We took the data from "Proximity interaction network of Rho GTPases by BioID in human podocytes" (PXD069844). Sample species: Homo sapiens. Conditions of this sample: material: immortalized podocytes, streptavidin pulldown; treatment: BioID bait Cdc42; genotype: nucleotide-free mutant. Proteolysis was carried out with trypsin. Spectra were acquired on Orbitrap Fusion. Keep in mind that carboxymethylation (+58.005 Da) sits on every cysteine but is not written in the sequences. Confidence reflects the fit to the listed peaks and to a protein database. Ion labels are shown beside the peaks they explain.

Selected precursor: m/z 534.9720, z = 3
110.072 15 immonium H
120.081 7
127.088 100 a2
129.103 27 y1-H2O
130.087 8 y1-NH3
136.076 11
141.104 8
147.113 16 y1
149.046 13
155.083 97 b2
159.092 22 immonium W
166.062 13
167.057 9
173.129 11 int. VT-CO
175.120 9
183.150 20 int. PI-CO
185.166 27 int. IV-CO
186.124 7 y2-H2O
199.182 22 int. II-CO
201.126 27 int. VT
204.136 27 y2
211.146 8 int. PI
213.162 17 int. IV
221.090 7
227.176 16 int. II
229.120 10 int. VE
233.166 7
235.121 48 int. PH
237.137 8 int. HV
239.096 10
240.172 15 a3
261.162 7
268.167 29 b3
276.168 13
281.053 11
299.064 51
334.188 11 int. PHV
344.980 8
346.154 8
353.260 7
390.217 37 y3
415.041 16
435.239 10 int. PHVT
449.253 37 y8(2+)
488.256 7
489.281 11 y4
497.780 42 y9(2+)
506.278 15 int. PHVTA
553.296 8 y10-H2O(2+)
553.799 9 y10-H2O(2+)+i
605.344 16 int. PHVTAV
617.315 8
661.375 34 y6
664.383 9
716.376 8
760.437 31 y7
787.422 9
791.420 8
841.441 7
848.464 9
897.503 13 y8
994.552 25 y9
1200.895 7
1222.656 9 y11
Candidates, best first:
1. GPIIVEPHVTAVWGK (0.99)
Chemical formula: C76H119N19O19 | Calculated monoisotopic mass: 1601.8930 Da | Mass error: +0.8 ppm | Bond coverage: 11 of 14 | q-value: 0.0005 | Taxon: Homo sapiens | Termini: one end was not made by the enzyme